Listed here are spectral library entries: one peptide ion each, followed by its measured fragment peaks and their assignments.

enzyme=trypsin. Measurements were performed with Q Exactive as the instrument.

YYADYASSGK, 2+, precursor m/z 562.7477
- 136.08	1000 "Imm-Y"
- 299.14	499 "a2"
- 110.07	309
- 173.09	294
- 798.36	292 "y8"
- 201.09	267
- 430.23	164
- 193.11	142
- 269.11	135
- 129.10	129 "y1-H2O"
- 925.47	128
- 327.13	114 "b2"
- 102.06	114
- 147.11	107 "y1"
- 86.10	103
- 612.30	103 "y6"
- 725.38	96
- 262.14	90
- 378.20	87 "y4"
- 84.08	86 "Imm-K-NH3"
- 695.33	85
- 525.27	75
- 582.25	67
- 854.42	43
- 272.12	42
- 961.43	41 "y9"
- 130.09	39 "y1-NH3"
- 291.17	38 "y3"
- 856.45	38
- 727.32	36 "y7"
- 155.08	35
- 136.07	33
- 379.15	33
- 839.43	32
- 284.12	31
- 120.08	31
- 241.11	30
- 362.20	29
- 92.27	27
- 1069.18	27
Confidence: confident, 99%

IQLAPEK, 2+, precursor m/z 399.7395
- 373.21	1000 "y3"
- 557.33	333 "y5"
- 343.21	282
- 444.25	258 "y4"
- 242.15	229 "b2"
- 227.10	211 "int(PE)"
- 668.36	204 "y6-NH3"
- 175.12	177
- 225.12	156 "b2-NH3"
- 197.13	141
- 685.39	123 "y6"
- 701.40	117
- 630.36	99
- 244.17	95
- 442.28	93
- 215.14	90
- 187.11	79
- 258.15	78 "y2-H2O"
- 276.16	68 "y2"
- 355.20	68 "y3-H2O"
- 338.18	67
- 208.10	60
- 334.19	58 "y6-H2O++"
- 199.11	51 "int(PE-CO)"
- 515.33	35
- 340.15	33
- 171.11	28
- 169.10	28 "int(AP)"
- 286.14	27
- 326.18	27
- 416.26	27
- 245.11	26
- 169.13	26
- 201.12	24
- 313.19	24 "int(QLA)"
- 355.24	23 "b3"
- 667.38	23 "y6-H2O"
- 214.16	23 "a2"
- 579.33	21
- 411.22	20 "int(LAPE)"
Confidence: confident, 99%